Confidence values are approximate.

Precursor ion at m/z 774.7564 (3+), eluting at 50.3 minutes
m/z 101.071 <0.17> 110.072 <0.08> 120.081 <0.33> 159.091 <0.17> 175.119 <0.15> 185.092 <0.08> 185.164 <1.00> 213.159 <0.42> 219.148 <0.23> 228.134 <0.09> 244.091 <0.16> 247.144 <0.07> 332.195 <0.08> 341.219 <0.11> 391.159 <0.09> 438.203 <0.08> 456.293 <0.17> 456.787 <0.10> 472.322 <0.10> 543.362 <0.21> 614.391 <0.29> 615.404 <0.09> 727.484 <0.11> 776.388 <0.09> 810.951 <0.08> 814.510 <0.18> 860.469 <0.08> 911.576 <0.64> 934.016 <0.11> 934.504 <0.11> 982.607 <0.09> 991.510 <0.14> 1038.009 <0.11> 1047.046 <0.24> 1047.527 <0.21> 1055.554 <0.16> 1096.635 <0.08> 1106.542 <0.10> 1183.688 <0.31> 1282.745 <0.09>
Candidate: IVQDFVSNHVSNAPSLAAALIR (high)
Formula: C103H168N30O31 | Mass error: -0.8 ppm | Explained intensity: 84% | Cleavages seen: 16 of 21 | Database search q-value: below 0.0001 | Measured neutral mass: 2321.247 Da | Order not fixed by the main ion series: I1-V2, S7-H9, A19-I21
Fragment annotation: 175.119 (y1), 472.322 (y4), 543.362 (y5), 614.391 (y6), 727.484 (y7), 814.510 (y8), 911.576 (y9), 456.293 (y9++), 982.607 (y10), 1096.635 (y11), 1183.688 (y12), 1282.745 (y13), 810.951 (y16++), 860.469 (y17++), 934.016 (y18++), 991.510 (y19++), 1055.554 (y20++), 213.159 (b2), 341.219 (b3), 1047.046 (y20-NH3++), 185.164 (a2), 185.092 (int PS), 219.148 (int FV-CO), 228.134 (int VQ), 244.091 (int QD), 247.144 (int FV), 391.159 (int QDF), 101.071 (Imm-Q), 110.072 (Imm-H), 120.081 (Imm-F)

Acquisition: The sample derives from Arabidopsis thaliana. Sample details: strain: Col-0; material: seedling nuclei; time: 15-day-old seedlings; medium: MS medium with 1% sucrose; extract: nuclear protein extract. Cleaved with trypsin. The measurements were made on Q Exactive Plus.